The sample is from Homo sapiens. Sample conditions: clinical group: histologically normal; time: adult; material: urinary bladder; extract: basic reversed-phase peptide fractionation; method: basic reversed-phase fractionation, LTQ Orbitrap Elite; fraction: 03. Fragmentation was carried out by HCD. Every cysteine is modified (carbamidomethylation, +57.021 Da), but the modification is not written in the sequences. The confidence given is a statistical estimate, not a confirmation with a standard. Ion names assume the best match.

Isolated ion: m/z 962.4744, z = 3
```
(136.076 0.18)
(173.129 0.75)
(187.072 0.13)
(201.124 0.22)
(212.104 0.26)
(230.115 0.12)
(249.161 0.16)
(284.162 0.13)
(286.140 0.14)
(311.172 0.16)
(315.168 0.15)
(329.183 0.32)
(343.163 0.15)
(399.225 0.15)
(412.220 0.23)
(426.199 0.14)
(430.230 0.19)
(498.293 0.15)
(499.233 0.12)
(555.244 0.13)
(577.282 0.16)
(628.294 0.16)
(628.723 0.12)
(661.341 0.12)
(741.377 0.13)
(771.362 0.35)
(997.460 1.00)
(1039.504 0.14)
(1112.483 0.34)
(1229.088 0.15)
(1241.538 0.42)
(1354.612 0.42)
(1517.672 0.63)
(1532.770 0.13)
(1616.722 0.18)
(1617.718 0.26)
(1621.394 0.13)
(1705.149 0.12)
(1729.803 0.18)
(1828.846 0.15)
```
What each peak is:
- 997.46: y9+
- 173.13: a2+
- 1517.67: y13+
- 1354.61: y12+
- 1241.54: y11+
- 771.36: y7+
- 1112.48: y10+
- 329.18: b3+
- 212.10: internal-QT-H2O
- 412.22: b4-H2O+
- 201.12: b2+
- 430.23: b4+
- 136.08: imm Y
- 577.28: y5+
- 311.17: b3-H2O+
- 343.16: internal-VDAG
- 399.23: internal-GEVL
- 1039.50: b11-H2O+
- 286.14: internal-VDA
- 187.07: internal-DA
- 499.23: y9++
- 230.12: internal-QT
Sequence: TVQTVDAGVGEVLVYIEDPEGHTEEAK - 90%
Elemental formula: C125H197N31O47; Theoretical neutral mass: 2884.3978 Da; Mass error: +1.2 ppm; Species: Homo sapiens; Observed mass: 2884.401 Da